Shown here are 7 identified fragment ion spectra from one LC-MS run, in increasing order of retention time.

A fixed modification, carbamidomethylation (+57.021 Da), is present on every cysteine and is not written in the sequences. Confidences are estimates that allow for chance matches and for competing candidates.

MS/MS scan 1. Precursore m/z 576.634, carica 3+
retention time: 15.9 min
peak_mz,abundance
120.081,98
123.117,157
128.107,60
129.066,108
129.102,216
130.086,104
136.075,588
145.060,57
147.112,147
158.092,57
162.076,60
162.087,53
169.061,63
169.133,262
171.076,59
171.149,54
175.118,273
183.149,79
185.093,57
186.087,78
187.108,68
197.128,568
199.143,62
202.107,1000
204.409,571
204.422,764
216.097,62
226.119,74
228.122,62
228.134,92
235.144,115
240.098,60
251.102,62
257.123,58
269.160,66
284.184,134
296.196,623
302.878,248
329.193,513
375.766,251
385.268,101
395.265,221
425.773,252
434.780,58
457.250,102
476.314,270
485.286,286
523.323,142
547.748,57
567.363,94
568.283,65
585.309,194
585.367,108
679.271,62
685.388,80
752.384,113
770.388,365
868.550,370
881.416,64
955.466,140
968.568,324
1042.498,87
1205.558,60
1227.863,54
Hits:
  (+26.02)-VAVVQYSGQGQQQPGR (90%)
Monoisotopic mass: 1726.8751 Da
Explained intensity: 37%
Bond coverage: 11 of 15
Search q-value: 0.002
Source protein: Collagen alpha-1(VI) chain (Col6a1, Q04857)
Labelled peaks:
y1	175.118
y3	329.193
y4	457.250
y5	585.309
y7	770.388
y9	955.466
y10	1042.498
y11	1205.558
b2	197.128
b3	296.196
b4	395.265
b5	523.323
y1-NH3	158.092
y5-NH3	568.283
y8-NH3	881.416
a2	169.133
immonium Y	136.075

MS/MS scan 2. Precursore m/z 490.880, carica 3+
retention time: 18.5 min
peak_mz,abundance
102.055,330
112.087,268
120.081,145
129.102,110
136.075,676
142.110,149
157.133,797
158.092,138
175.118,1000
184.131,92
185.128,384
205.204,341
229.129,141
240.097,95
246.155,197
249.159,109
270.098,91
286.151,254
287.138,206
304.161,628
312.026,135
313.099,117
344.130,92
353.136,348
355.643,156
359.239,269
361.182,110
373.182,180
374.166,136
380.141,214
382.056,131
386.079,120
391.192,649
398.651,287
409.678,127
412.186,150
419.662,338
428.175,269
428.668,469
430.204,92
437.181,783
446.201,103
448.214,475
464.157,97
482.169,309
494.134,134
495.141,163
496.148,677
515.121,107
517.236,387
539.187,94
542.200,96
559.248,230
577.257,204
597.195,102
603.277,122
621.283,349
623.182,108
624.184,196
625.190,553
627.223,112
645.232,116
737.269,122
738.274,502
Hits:
  LAEQELIETSER with an iron(III) ion in place of three protons (+52.911 Da) (unlocalised) (90%)
Labelled peaks:
y1	175.118
y2	304.161
y3	391.192
y5	621.283
b2	185.128
b4	495.141
b5	624.184
b6	737.269
y1-NH3	158.092
y2-H2O	286.151
y2-NH3	287.138
y3-H2O	373.182
y3-NH3	374.166
y5-H2O	603.277
a2	157.133
internal-AE(+52.91)Q	382.056
immonium E	102.055
immonium R-NH3	112.087

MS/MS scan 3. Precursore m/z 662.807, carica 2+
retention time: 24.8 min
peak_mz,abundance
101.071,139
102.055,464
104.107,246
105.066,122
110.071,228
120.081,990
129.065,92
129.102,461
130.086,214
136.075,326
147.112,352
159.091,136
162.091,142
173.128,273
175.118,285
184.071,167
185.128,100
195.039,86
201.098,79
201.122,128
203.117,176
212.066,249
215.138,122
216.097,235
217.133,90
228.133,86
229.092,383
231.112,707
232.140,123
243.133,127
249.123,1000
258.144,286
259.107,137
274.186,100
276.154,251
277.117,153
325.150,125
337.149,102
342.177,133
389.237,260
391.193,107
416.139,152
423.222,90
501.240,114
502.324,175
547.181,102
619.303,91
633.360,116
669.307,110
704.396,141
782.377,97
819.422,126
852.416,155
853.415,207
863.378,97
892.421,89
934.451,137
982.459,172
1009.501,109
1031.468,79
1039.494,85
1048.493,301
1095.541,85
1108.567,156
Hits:
  (+42.01)-SFNDDAMLIEK (85%)
  another sequence or form (15%)
Molecular formula: C57H89N13O21S
Monoisotopic mass: 1323.6017 Da
Explained intensity: 44%
Bond coverage: 9 of 10
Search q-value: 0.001
Source protein: Methylcrotonoyl-CoA carboxylase subunit alpha, mitochondrial (Mccc1, Q99MR8)
Labelled peaks:
y1	147.112
y2	276.154
y3	389.237
y4	502.324
y5	633.360
y6	704.396
y7	819.422
y8	934.451
y9	1048.493
b2	277.117
y1-H2O	129.102
y1-NH3	130.086
y2-H2O	258.144
b2-H2O	259.107
a1	102.055
a2	249.123
internal-NDDA	416.139
immonium F	120.081

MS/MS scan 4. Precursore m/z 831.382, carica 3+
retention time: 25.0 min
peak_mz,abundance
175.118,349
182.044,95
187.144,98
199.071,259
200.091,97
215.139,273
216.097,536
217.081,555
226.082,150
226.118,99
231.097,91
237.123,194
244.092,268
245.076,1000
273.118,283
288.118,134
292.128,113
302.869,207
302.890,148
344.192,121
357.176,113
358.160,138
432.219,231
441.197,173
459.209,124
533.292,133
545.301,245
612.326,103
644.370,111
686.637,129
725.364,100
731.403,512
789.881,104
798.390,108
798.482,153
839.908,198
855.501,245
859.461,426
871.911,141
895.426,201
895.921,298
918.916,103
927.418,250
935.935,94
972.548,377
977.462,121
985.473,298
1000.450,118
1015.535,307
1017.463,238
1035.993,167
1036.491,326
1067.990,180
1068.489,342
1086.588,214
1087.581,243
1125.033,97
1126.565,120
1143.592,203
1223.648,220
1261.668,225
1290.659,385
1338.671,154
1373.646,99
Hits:
  N(+0.98)ELTYQM(+15.99)EQDHNLQSVLQER (90%)
Molecular formula: C103H162N30O40S
Monoisotopic mass: 2491.1285 Da
Explained intensity: 62%
Bond coverage: 16 of 19
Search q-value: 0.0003
Source protein: ATP-dependent RNA helicase A (Dhx9, O70133)
Labelled peaks:
y1	175.118
y3	432.219
y4	545.301
y5	644.370
y6	731.403
y7	859.461
y8	972.548
y9	1086.588
y10	1223.648
y10++	612.326
y11	1338.671
y13++	798.390
y14++	871.911
y15++	935.935
y16++	1017.463
y17++	1067.990
b2	245.076
b3	358.160
b4	459.209
y13-NH3++	789.881
y14-CH4SO++	839.908
y15-NH3++	927.418
y16-CH4SO++	985.473
y17-CH4SO++	1035.993
b4-H2O	441.197
a2	217.081
internal-LT-CO	187.144
internal-LT	215.139
internal-QS	216.097
internal-QD	244.092
internal-YQ	292.128
y17-CH4SO++ iso1	1036.491
y17++ iso1	1068.489

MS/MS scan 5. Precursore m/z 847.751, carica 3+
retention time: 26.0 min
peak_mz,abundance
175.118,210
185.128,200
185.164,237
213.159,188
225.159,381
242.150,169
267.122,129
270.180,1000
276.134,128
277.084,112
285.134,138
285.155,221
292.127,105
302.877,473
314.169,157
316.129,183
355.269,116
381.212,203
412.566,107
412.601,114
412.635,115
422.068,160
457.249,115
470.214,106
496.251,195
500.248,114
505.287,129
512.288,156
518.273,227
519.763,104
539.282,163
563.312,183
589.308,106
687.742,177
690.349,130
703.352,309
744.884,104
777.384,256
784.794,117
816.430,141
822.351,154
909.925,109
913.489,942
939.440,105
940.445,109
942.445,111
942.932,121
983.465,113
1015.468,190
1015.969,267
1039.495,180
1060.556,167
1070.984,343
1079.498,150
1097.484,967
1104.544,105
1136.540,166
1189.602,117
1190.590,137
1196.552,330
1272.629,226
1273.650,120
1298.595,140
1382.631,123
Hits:
  VAVIQFSEDSKM(+15.99)EFPLNAHFSK as its M+1 isotope (95%)
Molecular formula: C115H174N28O35S
Monoisotopic mass: 2539.2417 Da
Explained intensity: 36%
Bond coverage: 11 of 21
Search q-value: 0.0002
Source protein: Collagen alpha-3(VI) chain (Col6a3, E9PWQ3)
Labelled peaks:
y3	381.212
y4	518.273
y5	589.308
y6	703.352
y7	816.430
y8	913.489
y8++	457.249
y9	1060.556
y10	1189.602
y17++	1015.468
y18++	1079.498
b3	270.180
y11-CH4SO	1272.629
y17-CH4SO++	983.465
y18-NH3++	1070.984
internal-NAHF	470.214
y17++ iso1	1015.969

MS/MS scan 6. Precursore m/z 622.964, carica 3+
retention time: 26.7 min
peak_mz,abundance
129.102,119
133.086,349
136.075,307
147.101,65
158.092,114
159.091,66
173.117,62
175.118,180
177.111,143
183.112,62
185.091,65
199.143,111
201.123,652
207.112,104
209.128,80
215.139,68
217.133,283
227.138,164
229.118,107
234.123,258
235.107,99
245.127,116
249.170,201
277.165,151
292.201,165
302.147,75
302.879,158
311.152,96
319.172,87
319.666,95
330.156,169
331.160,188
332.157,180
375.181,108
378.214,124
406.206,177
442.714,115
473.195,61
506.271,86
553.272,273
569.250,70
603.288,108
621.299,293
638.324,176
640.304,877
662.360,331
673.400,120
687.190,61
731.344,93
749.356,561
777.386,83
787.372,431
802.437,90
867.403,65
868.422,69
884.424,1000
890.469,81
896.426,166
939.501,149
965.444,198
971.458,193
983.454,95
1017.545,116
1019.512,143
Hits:
  (+26.02)-LHTQDQFSPFSFSSGR (85%)
  another sequence or form (15%)
Monoisotopic mass: 1865.8697 Da
Explained intensity: 56%
Bond coverage: 13 of 15
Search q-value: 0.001
Source protein: Methylcrotonoyl-CoA carboxylase subunit alpha, mitochondrial (Mccc1, Q99MR8)
Labelled peaks:
y1	175.118
y3	319.172
y4	406.206
y5	553.272
y6	640.304
y7	787.372
y8	884.424
y8++	442.714
y9	971.458
b2	277.165
b3	378.214
b4	506.271
b5	621.299
b5++	311.152
b6	749.356
b6++	375.181
b7	896.426
b8	983.454
b12++	731.344
y1-NH3	158.092
y3-NH3	302.147
y8-NH3	867.403
b4-NH3++	245.127
b5-H2O	603.288
b8-H2O	965.444
a2	249.170
internal-SP	185.091
internal-FS-CO	207.112
internal-FS	235.107
internal-FSP	332.157
internal-TQDQ	473.195

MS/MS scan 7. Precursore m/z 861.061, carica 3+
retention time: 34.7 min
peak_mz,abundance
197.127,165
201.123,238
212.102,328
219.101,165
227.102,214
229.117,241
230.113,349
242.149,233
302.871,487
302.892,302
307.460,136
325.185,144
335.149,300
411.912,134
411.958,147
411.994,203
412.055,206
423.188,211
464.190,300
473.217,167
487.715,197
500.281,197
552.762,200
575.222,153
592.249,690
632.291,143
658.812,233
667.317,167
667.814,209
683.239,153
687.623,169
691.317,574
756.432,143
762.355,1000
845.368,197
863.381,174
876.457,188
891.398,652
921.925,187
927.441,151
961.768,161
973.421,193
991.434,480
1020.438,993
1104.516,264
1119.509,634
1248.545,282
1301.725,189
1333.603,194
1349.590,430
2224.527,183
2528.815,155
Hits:
  (+42.01)-KM(+15.99)ESDLTQLQTEVEEAVQECR (85%)
  another sequence or form (15%)
Molecular formula: C104H173N29O43S2
Monoisotopic mass: 2580.1683 Da
Explained intensity: 69%
Bond coverage: 13 of 20
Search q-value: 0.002
Source protein: Myosin-6 (Myh6, Q02566)
Labelled peaks:
y2	335.149
y3	464.190
y4	592.249
y5	691.317
y6	762.355
y7	891.398
y8	1020.438
y9	1119.509
y10	1248.545
y11	1349.590
b7	863.381
b8	991.434
b9	1104.516
b9++	552.762
b11++	667.317
y4-NH3	575.222
b7-H2O	845.368
b7-H2O++	423.188
b8-CH4SO	927.441
b8-H2O	973.421
b8-NH3++	487.715
b11-NH3++	658.812
internal-DL-CO	201.123
internal-TQ-H2O	212.102
internal-DL	229.117
internal-TQ	230.113
internal-QL	242.149
b11++ iso1	667.814

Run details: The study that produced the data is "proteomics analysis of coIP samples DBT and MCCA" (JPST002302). Sample origin: Mus musculus. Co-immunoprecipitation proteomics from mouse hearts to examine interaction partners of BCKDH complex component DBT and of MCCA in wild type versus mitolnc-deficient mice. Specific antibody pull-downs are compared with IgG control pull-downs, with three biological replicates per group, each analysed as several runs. Digest: trypsin. The fragmentation method was HCD, and the measurements were made on Q Exactive.